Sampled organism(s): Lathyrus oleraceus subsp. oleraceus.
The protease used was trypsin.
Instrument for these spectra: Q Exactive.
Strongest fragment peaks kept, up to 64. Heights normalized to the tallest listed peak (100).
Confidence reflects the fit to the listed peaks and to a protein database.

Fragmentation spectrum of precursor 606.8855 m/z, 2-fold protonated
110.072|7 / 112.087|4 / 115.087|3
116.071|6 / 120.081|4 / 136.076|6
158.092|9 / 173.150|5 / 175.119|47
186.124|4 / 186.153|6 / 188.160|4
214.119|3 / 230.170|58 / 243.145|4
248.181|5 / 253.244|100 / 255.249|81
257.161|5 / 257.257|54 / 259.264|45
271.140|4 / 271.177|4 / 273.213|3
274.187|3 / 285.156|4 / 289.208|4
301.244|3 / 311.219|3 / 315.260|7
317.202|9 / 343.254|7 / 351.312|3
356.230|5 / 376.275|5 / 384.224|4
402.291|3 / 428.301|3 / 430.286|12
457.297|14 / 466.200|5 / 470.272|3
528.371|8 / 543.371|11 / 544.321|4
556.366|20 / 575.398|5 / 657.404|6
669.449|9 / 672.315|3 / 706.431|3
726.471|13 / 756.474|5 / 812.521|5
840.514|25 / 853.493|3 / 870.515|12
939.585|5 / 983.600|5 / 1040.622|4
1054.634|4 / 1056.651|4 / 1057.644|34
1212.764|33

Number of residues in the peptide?
Residues: 9.

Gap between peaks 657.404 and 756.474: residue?
A residue mass of 99.068, that of valine (V), matches the observed gap of 99.070.

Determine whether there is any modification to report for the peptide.
Yes - a TMT 6/10/11-plex tag on the N-terminus.

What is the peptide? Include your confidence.
[+229.1629]-LNVLGNVVR
Posterior probability: 0.99

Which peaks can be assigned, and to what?
112.087 -> imm(R-NH3); 158.092 -> y1-NH3; 175.119 -> y1; 230.170 -> whole tag; 257.161 -> y2-NH3; 271.140 -> int GNV; 274.187 -> y2; 285.156 -> int LGN; 315.260 -> a1; 343.254 -> b1; 356.230 -> y3-NH3; 384.224 -> int NVLG; 457.297 -> b2; 470.272 -> y4-NH3; 528.371 -> a3; 544.321 -> y5; 556.366 -> b3; 657.404 -> y6; 669.449 -> b4; 726.471 -> b5; 756.474 -> y7; 812.521 -> a6; 840.514 -> b6; 853.493 -> y8-NH3; 870.515 -> y8; 939.585 -> b7; 1212.764 -> precursor